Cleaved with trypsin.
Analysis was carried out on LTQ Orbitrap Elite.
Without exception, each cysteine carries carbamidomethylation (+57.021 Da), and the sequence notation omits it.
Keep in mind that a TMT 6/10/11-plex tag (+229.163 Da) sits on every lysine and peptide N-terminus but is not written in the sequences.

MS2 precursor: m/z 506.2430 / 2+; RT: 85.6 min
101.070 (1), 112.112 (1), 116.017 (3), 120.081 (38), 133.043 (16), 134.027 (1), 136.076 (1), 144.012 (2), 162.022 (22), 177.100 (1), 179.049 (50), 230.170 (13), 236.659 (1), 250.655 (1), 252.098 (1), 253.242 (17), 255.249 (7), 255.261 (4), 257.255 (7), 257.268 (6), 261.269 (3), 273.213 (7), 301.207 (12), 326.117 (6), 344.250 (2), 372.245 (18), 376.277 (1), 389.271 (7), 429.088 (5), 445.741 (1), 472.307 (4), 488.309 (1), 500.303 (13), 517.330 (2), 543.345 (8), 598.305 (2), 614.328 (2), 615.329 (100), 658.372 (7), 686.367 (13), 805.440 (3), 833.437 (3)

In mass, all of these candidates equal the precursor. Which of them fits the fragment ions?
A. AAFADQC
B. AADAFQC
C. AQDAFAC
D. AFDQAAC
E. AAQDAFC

(E)

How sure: 99%
Peak identities:
179.049,y1
326.117,y2
301.207,b1
372.245,b2
500.303,b3
615.329,b4
686.367,b5
833.437,b6
598.305,b4-NH3
273.213,a1
344.250,a2
472.307,a3
658.372,a5
805.440,a6
101.070,immonium Q
120.081,immonium F
133.043,immonium C(cam)
230.170,cleaved tag